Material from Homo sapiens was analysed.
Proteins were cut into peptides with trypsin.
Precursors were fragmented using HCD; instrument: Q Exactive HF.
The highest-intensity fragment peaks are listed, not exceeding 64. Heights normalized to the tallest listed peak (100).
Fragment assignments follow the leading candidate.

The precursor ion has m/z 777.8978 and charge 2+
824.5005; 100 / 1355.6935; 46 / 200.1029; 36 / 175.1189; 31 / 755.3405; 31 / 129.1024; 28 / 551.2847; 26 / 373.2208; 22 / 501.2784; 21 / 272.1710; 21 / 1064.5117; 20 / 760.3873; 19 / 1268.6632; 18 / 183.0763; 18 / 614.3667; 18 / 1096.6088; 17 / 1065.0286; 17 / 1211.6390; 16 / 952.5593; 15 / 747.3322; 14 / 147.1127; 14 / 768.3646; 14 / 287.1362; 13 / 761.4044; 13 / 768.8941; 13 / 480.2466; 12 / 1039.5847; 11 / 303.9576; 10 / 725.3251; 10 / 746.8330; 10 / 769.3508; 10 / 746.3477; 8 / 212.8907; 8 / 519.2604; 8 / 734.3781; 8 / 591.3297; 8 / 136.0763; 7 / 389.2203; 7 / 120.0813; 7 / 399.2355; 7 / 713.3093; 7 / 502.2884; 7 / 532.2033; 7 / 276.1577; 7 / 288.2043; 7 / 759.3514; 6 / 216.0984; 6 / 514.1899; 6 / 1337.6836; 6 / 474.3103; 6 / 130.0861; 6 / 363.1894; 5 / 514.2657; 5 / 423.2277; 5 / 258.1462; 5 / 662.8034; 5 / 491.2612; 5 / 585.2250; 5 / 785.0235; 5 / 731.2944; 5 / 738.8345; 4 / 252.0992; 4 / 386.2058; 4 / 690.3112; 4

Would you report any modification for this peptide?
Yes. On the peptide: deamidation on N5.

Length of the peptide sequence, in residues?
The peptide has 15 residues.

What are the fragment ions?
175.1189 y1 +R; 272.1710 y2 +P; 373.2208 y3 +T; 501.2784 y4 +Q; 614.3667 y5 +L; 824.5005 y7 +PL; 952.5593 y8 +Q; 1039.5847 y9 +S; 1096.6088 y10 +G; 1211.6390 y11 +N[Deamidated]; 1268.6632 y12 +G; 1355.6935 y13 +S; 200.1029 b2 +AQ; 287.1362 b3 +S; 731.2944 b8; 1337.6836 y13-H2O; 183.0763 b2-NH3; 585.2250 b7-H2O; 768.8941 p-H2O^2+; 216.0984 internal QS

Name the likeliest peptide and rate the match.
* AQSGN[Deamidated]GSQPLLQTPR (confidence 99%)